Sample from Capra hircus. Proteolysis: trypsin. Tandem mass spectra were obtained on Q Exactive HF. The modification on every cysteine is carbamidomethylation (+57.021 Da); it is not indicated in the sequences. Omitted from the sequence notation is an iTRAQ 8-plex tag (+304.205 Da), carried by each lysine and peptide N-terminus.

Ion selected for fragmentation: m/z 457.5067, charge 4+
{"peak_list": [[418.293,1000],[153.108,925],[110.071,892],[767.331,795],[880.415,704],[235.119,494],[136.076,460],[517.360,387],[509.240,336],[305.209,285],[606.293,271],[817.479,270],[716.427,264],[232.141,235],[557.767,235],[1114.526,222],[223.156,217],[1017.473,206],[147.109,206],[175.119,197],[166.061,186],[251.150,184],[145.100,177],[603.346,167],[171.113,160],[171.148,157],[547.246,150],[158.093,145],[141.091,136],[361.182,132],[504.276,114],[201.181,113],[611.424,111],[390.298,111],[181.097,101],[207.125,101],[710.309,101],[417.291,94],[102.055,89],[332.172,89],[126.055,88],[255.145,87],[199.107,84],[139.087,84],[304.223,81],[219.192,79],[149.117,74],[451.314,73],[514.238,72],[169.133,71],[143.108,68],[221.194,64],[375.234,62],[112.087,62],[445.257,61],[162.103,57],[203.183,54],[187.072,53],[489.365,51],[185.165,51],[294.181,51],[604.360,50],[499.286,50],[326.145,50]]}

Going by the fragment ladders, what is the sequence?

The precursor at m/z 457.5067, charge 4+, has a neutral mass of 1825.998 Da.

Series: y; read from: C-terminus; start: water plus a proton (19.018):
y1 175.119: +156.101 = R
y2 232.141: +57.022 = G
y3 361.182: +129.041 = E
y(n) 547.246: +186.064 = a mass that would fit W, or A + D, or E + G
y(n) 710.309: +163.063 = Y
y(n) 767.331: +57.022 = G
y(n) 880.415: +113.084 = L/I
y(n) 1017.473: +137.058 = H
y(n) 1114.526: +97.053 = P
Last y ion to whole peptide (MH+): 712.48 = a gap (residues unknown)

Reading the b ions from the N-terminus, with a proton (1.007) as the start:
b1 418.293: +417.286 = L/I with the terminal +304.21
b2 517.360: +99.067 = V

Joining the ladders at b 517.360 and y 1114.526: 196.13 = a mass that would fit P + V

So far the sequence reads LV<gap 196.13>PHLGY<gap 186.064>EGR, with masses in place of the unread parts. Read L as L or I.

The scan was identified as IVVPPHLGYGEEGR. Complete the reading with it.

196.13 Da is VP, whose residues add up to 196.121.
186.064 Da is GE, whose residues add up to 186.064.
Peptide mass: 1825.999 Da (calculated).

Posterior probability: 99%
Ion assignments:
175.119 y1
232.141 y2
361.182 y3
181.097 y3(2+)
547.246 y5
710.309 y6
767.331 y7
880.415 y8
1017.473 y9
509.240 y9(2+)
1114.526 y10
557.767 y10(2+)
606.293 y11(2+)
418.293 b1
517.360 b2
158.093 y1-NH3
390.298 a1
489.365 a2
171.113 int. LG
187.072 int. GE
207.125 int. PH-CO
223.156 int. HL-CO
235.119 int. PH
251.150 int. HL
294.181 int. VPP
332.172 int. PPH
445.257 int. PPHL
102.055 immonium E
110.071 immonium H
112.087 immonium R-NH3
136.076 immonium Y